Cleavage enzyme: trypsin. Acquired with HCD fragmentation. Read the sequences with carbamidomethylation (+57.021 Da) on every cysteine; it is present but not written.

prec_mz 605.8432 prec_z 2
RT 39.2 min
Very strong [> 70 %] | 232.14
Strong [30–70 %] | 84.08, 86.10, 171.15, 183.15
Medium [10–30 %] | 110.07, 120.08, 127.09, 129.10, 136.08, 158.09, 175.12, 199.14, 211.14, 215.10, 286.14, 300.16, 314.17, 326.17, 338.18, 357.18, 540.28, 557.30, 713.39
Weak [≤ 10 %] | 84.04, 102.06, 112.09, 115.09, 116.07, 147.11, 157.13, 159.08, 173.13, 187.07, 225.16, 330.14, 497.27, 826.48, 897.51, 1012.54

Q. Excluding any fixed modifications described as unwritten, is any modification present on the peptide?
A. Nope.

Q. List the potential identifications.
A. VVDALGVPIDGR
P(correct): 99%

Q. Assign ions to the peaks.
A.
232.14 y2
171.15 a2
86.10 imm L/I
183.15 int. PI-CO
314.17 b3
557.30 y5
175.12 y1
199.14 b2
713.39 y7
158.09 y1-NH3
286.14 int. VDA
326.17 int. PID
211.14 int. PI
357.18 int. DALG
540.28 y5-NH3
215.10 int. VD
300.16 int. DAL
112.09 imm R-NH3
187.07 int. DA
330.14 y3-NH3
159.08 int. DA-CO
1012.54 y10
826.48 y8
897.51 y9

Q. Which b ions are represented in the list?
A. b2 and b3.

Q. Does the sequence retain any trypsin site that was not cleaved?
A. Missed sites: 0.